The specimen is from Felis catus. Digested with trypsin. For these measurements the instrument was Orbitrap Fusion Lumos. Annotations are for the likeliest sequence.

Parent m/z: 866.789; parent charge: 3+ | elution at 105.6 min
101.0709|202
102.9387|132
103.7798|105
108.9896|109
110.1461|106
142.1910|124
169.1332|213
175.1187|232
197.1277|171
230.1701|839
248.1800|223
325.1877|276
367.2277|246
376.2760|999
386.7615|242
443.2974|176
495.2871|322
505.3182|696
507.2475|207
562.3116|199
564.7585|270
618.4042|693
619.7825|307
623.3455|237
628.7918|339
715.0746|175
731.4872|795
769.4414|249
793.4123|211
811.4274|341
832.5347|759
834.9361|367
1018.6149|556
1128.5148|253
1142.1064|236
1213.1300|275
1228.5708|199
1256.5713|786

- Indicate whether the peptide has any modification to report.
  Yes, this peptide has a TMT 6/10/11-plex tag on the N-terminus, deamidation on N6 and a TMT 6/10/11-plex tag on K18.

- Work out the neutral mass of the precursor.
  Result 2597.345 Da; calc: (m/z − 1.00728) × 3.

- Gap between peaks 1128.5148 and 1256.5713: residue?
  The gap amounts to 128.0565; the matching residue is glutamine (Q) at residue mass 128.0586.

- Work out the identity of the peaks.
  376.2760 y1 +K[TMT6plex]; 505.3182 y2 +E; 618.4042 y3 +L; 731.4872 y4 +L; 832.5347 y5 +T; 1018.6149 y6 +W; 367.2277 b1 +[TMT6plex]-H; 495.2871 b2 +Q; 623.3455 b3 +Q; 811.4274 b5 +ST; 507.2475 b7²⁺ +N[Deamidated]S; 1128.5148 b8 +D; 564.7585 b8²⁺; 1256.5713 b9 +Q; 628.7918 b9²⁺; 793.4123 b5-H2O; 619.7825 b9-H2O²⁺; 1228.5708 a9; 169.1332 internal-PV-CO; 197.1277 internal-PV; 325.1877 internal-QPV; 101.0709 imm Q; 230.1701 tag ion

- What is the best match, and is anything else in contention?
    [TMT6plex]-HQQSTN[Deamidated]SDQPVQWTLLEK[TMT6plex] (highly likely)

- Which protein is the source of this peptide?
  CD99 molecule (Xg blood group) (CD99, A0ABI7VVC1), residues 188 to 205.

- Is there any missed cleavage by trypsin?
  No missed sites.